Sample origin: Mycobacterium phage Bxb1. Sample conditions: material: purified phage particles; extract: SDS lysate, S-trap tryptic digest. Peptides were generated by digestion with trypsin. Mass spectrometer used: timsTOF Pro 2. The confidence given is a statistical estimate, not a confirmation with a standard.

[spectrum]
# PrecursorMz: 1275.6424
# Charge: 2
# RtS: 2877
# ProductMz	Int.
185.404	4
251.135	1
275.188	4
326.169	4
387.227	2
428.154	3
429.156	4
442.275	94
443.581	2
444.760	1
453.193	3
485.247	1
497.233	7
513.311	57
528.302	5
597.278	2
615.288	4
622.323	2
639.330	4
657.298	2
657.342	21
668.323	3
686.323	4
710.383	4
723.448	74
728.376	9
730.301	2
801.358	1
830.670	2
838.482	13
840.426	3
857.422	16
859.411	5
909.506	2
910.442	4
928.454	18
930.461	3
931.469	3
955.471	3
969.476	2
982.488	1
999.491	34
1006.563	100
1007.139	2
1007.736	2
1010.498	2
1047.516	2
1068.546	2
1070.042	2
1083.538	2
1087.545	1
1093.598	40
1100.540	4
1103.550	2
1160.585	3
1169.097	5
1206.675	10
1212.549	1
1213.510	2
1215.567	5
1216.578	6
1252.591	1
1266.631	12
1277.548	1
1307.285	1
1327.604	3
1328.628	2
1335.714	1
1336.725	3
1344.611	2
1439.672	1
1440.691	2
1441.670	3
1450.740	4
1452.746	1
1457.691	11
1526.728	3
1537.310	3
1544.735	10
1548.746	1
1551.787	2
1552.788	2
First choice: TLAELEAEAATDELSPADPLAPAVR
Confidence: firm
Precursor mass error: -6.2 ppm
Share of listed intensity explained: 82%
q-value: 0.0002
Protein: Minor tail protein (30, Q9B091)
Organism: Mycobacterium phage
Residues the ladder does not order: T1-E4, P19-L20, P22-R25
Fragment matches: y4 442.275 | y5 513.311 | y7 723.448 | y8 838.482 | y9 909.506 | y10 1006.563 | y11 1093.598 | y12 1206.675 | y13 1335.714 | y14 1450.740 | y15 1551.787 | y21^2+ 1068.546 | b5 528.302 | b6 657.342 | b7 728.376 | b8 857.422 | b9 928.454 | b10 999.491 | b11 1100.540 | b12 1215.567 | b13 1344.611 | b14 1457.691 | b15 1544.735 | b6-H2O 639.330 | b9-H2O 910.442 | b14-H2O 1439.672 | b15-H2O 1526.728 | precursor-H2O^2+ 1266.631 | int. DPL 326.169 | b12 iso1 1216.578 | y15 iso1 1552.788